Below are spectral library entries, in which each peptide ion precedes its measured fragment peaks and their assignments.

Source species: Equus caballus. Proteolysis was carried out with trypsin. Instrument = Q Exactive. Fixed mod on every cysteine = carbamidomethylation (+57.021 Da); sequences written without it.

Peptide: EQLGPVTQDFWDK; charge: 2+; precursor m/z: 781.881
101.0716 8 Imm-Q
102.0556 33 a1
120.0813 14 Imm-F
127.0871 14 int. GP-28
129.0663 91
129.1026 15 y1-18
130.0868 11 y1-17
136.0760 9
147.0768 39
147.1131 17 y1
155.0819 28 int. GP
157.1340 26
159.0920 15 Imm-W
169.1339 51 int. PV-28
175.1194 12
185.1290 14
195.0769 8
197.1290 17 int. PV
201.1239 16 int. VT
212.1032 21
213.0876 8
223.0716 15
226.1553 13
229.1194 9
230.1139 17 a2
240.0984 100 b2-18
241.0825 20 b2-17
244.0932 6 int. QD
254.1503 11 int. GPV
258.1091 78 b2
262.1404 26 y2
268.1656 5 int. LGP
298.1766 10 int. PVT
300.1562 30
308.1610 7
325.1880 12
326.1714 6
327.1664 8
339.2391 5
345.1410 15 int. TQD
353.1829 28 b3-18
371.1926 7 b3
410.2045 15 b4-18
448.2196 24 y3
492.2105 8 int. TQDF
541.2627 12 int. PVTQD
568.2751 9 y9^2
573.3181 14
595.2886 26 y4
598.2841 5
610.3674 7
688.3321 6 int. PVTQDF
710.3167 25 y5
821.3491 6 y6-17
838.3743 12 y6
939.4225 54 y7
948.4468 7
949.4303 8
1038.4894 9 y8
1077.4872 7
1135.5436 32 y9
1148.5325 10
1192.5670 38 y10
1305.6537 14 y11
ID confidence: 99%

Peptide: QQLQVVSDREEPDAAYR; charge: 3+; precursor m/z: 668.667
101.0716 47 a1
105.0665 36
110.0717 18
112.0874 6 Imm-R-17
128.0824 40
129.0663 55
129.1027 63
130.0866 17
131.1183 18
136.0760 45 Imm-Y
146.0927 37
147.1132 29
158.0927 15 y1-17
167.0558 24
175.1194 68 y1
180.0768 11
185.0924 11
195.0767 12
200.1396 17
211.1194 34
212.1033 18
218.1502 17
225.0431 15
239.0954 11
239.1143 58 b2-18
240.0985 75 b2-17
242.1504 48 int. QL
244.1658 6
248.0704 16
257.1244 24 b2
262.1397 20
281.1252 19
282.1818 11
294.1174 6
308.1609 11
321.1560 14 y2-17
325.1875 16
353.1828 41 b3-17
359.0290 58
361.0269 28
370.2089 17 b3
428.2876 42
449.1718 12
477.2473 10
480.2577 100 y4
499.3249 10
553.7665 58 y9^2
654.7955 43 y11^2
656.9875 19
657.3206 34
662.6612 65 prec-18^3
692.3383 43 y6
704.3297 65 y12^2
704.8301 72 y12^2+i
753.8642 83 y13^2
800.3735 11
809.3818 34 y14-17^2
817.8953 56 y14^2
874.4346 72 y15^2
928.4013 12
987.5251 12
1291.5565 12 y11-17
ID confidence: 99%